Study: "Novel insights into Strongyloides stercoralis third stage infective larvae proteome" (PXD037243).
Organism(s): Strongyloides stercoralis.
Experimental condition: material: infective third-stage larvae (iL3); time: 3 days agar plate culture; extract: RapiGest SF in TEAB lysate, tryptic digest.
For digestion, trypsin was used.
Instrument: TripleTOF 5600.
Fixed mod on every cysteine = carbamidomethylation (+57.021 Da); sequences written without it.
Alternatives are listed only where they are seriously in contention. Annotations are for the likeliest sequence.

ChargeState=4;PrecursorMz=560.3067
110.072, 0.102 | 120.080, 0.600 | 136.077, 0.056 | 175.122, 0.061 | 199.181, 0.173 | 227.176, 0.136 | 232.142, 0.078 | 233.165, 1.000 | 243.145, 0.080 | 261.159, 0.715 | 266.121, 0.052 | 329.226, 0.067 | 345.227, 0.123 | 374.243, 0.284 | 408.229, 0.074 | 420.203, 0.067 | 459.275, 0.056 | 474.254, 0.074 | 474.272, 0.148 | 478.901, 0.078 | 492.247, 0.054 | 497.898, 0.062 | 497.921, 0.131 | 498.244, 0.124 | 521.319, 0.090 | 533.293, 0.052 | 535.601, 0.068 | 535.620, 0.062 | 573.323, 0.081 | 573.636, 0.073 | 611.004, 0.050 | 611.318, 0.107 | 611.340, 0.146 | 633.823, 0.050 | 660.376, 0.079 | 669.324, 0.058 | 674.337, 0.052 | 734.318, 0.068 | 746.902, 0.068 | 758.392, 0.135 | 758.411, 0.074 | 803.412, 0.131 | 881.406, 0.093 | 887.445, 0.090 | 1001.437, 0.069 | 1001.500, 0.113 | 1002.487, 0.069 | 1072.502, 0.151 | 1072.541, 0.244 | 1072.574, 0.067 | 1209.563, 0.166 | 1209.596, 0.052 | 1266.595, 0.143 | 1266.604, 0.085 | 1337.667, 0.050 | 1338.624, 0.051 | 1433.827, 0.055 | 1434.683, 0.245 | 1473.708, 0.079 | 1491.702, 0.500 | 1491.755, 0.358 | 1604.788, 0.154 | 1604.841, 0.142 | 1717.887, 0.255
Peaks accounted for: y1 +R at 175.12, y2 +G at 232.14, y3 +I at 345.23, y4 +E at 474.27, y5 +H at 611.32, y6 +F at 758.39, y7 +E at 887.45, y9 +AN at 1072.50, y10 +H at 1209.56, y11 +G at 1266.60, y12++ +A at 669.32, y13 +P at 1434.68, y13+++ at 478.90, y14 +G at 1491.70, y14+++ at 497.90, y15 +L at 1604.79, y15+++ at 535.60, y16 +L at 1717.89, b2 +FL at 261.16, b3 +F at 408.23, b4 +L at 521.32, y8-H2O++ at 492.25, y14-H2O at 1473.71, b2-H2O at 243.15, a2 at 233.17, internal-LL-CO at 199.18, internal-LL at 227.18, internal-LFL at 374.24, immonium H at 110.07, immonium F at 120.08
Candidates, best first: {"FLFLLLGPAGHANEFHEIGR": 0.99}
PTMs: none
Chemical formula: C106H156N28O26
Theoretical neutral mass: 2237.1746 Da
Bond coverage: 17 of 19
Neutral mass: 2237.198 Da
Order not shown by the fragments: F1-L2, A12-N13